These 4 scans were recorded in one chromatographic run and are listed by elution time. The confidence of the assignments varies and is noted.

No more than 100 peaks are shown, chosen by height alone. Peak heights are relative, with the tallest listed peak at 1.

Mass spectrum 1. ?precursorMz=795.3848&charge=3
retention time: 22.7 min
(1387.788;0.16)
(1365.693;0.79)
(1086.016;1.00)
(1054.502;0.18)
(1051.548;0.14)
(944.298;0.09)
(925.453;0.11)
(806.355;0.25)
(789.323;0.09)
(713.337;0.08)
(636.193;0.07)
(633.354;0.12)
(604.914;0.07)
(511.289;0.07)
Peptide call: NVGGGSSSNKMPTLEEYGTNLTK (60%)
Fragment assignments: 633.354 -> y6 | 925.453 -> y8 | 1054.502 -> y9 | 1365.693 -> y12 | 1086.016 -> y21 2+

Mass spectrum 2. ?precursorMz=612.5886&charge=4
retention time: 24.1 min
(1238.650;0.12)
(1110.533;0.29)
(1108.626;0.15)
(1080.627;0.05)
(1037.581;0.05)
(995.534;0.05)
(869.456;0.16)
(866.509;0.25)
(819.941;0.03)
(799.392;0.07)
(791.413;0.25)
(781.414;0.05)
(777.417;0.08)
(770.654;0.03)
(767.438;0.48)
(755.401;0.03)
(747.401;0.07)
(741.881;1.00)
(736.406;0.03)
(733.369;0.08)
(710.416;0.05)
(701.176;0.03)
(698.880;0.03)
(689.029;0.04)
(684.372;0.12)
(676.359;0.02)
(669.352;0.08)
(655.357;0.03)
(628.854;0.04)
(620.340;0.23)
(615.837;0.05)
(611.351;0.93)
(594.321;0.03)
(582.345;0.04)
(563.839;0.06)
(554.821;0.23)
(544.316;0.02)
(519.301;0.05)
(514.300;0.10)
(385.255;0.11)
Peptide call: IMKPRPVSQAMQDVVGVPEIPR (90%)
Modifications: none
Formula: C107H183N31O30S2
Calculated mass: 2446.3189 Da
Precursor error: +2.6 ppm
Bond coverage: 10 of 21
Fragment assignments: 385.255 -> y3 | 514.300 -> y4 | 710.416 -> y6 | 767.438 -> y7 | 866.509 -> y8 | 1037.581 -> b9 | 519.301 -> b9 2+ | 1108.626 -> b10 | 554.821 -> b10 2+ | 620.340 -> b11 2+ | 684.372 -> b12 2+ | 741.881 -> b13 2+ | 791.413 -> b14 2+ | 869.456 -> b16 2+ | 594.321 -> y5-NH3 | 733.369 -> b13-NH3 2+ | 1080.627 -> a10

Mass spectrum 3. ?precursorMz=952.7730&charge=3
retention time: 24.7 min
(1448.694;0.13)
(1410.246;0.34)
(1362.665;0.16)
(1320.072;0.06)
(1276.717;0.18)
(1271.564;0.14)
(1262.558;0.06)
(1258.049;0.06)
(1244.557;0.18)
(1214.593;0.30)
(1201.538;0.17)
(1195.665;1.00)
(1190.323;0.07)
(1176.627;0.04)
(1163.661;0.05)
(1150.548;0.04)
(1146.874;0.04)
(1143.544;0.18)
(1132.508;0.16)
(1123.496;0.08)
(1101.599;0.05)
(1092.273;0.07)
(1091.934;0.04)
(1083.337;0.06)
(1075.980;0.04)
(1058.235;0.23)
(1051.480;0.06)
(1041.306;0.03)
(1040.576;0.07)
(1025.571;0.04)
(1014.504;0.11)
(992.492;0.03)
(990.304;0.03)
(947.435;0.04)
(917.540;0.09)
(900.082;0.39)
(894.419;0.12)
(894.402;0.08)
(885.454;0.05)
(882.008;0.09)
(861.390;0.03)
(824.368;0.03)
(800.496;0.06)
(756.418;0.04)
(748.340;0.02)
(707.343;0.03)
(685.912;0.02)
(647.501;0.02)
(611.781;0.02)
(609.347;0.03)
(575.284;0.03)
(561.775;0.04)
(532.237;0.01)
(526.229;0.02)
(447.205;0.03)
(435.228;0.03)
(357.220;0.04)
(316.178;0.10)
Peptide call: SAPLSHNSQEVEESFAEEEFRHPTV (99%)
Modifications: none
Formula: C123H182N34O45
Calculated mass: 2855.2998 Da
Precursor error: -0.9 ppm
Bond coverage: 14 of 24
Fragment assignments: 609.347 -> y5 | 756.418 -> y6 | 885.454 -> y7 | 1014.504 -> y8 | 1143.544 -> y9 | 1214.593 -> y10 | 1448.694 -> y12 | 1132.508 -> y19 2+ | 1244.557 -> y21 2+ | 900.082 -> y23 3+ | 707.343 -> b7 | 1051.480 -> b10 | 1150.548 -> b11 | 748.340 -> b14 2+ | 435.228 -> y4-H2O | 894.419 -> y15-H2O 2+ | 1123.496 -> y19-H2O 2+ | 575.284 -> b6-H2O | 1262.558 -> b12-NH3

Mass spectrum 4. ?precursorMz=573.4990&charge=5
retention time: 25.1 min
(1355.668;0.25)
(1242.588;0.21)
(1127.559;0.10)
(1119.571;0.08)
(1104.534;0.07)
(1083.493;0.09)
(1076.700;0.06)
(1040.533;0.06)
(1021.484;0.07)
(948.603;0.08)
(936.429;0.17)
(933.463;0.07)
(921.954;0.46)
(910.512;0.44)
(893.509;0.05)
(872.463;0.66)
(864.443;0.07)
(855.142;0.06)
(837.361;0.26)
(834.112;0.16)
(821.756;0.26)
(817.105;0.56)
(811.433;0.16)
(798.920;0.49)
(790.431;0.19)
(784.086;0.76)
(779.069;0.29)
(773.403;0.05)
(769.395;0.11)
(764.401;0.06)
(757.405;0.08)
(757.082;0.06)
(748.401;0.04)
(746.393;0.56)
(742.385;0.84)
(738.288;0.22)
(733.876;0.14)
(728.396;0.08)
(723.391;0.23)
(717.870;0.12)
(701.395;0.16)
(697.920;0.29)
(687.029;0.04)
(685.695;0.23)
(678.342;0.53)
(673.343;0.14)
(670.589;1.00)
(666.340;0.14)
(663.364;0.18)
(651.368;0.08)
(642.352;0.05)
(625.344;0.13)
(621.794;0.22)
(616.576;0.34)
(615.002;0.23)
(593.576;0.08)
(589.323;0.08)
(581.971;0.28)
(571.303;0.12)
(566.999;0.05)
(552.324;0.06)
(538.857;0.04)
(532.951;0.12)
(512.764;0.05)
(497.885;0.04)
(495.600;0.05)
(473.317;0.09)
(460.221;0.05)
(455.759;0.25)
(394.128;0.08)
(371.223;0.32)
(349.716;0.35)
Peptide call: ALSEKYDDVVFLKLDCNPDNRPLAK (90%)
Modifications: none
Formula: C127H203N33O40S
Calculated mass: 2862.4586 Da
Precursor error: +0.0 ppm
Bond coverage: 11 of 24
Fragment assignments: 349.716 -> y6 2+ | 910.512 -> y8 | 455.759 -> y8 2+ | 1127.559 -> y10 | 1242.588 -> y11 | 621.794 -> y11 2+ | 1355.668 -> y12 | 678.342 -> y12 2+ | 742.385 -> y13 2+ | 798.920 -> y14 2+ | 532.951 -> y14 3+ | 872.463 -> y15 2+ | 581.971 -> y15 3+ | 615.002 -> y16 3+ | 779.069 -> y20 3+ | 821.756 -> y21 3+ | 1021.484 -> b9 | 811.433 -> b14 2+ | 733.876 -> y13-NH3 2+ | 790.431 -> y14-NH3 2+ | 746.393 -> b13-NH3 2+ | 460.221 -> internal-KLDC

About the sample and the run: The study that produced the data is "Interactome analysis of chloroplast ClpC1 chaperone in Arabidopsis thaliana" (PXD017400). Biological source: Arabidopsis thaliana. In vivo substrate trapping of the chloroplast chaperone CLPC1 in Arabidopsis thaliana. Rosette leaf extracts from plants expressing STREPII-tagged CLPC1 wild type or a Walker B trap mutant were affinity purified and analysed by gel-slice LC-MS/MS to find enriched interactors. The sample: material: rosette leaf, StrepTactin affinity eluate. The peptides come from proteins digested with trypsin. Spectra from Q Exactive.